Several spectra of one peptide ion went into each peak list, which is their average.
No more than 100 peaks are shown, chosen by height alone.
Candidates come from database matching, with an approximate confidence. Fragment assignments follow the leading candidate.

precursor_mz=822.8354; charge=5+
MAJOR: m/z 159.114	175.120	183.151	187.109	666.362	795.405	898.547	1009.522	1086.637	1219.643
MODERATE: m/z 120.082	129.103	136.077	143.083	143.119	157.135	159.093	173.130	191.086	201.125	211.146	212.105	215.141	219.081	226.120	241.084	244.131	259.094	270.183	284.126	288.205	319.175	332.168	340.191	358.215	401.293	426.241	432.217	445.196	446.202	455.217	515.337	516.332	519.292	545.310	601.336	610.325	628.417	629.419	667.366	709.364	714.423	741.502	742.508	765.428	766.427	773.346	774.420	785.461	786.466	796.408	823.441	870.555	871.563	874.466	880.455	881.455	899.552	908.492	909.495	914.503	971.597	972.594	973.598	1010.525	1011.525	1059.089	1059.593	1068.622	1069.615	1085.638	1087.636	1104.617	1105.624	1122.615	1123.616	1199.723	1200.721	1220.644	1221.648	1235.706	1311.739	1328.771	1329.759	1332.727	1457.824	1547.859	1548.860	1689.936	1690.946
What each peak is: 175.120 y(1), 601.336 y(6), 714.423 y(7), 1104.617 y(11), 519.292 b(10)++, 1547.859 y(15)-NH3, 774.420 y(15)-NH3++, 136.077 immonium Y, 1105.624 y(11) M+1, 1548.860 y(15)-NH3 M+1
Top hit: EGLAHLMLATLDHGDTVLVPN(deam)PSYPIHIYGAVIAGAQVR [possible]

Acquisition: Biological source: Escherichia coli. The fragments were produced by HCD.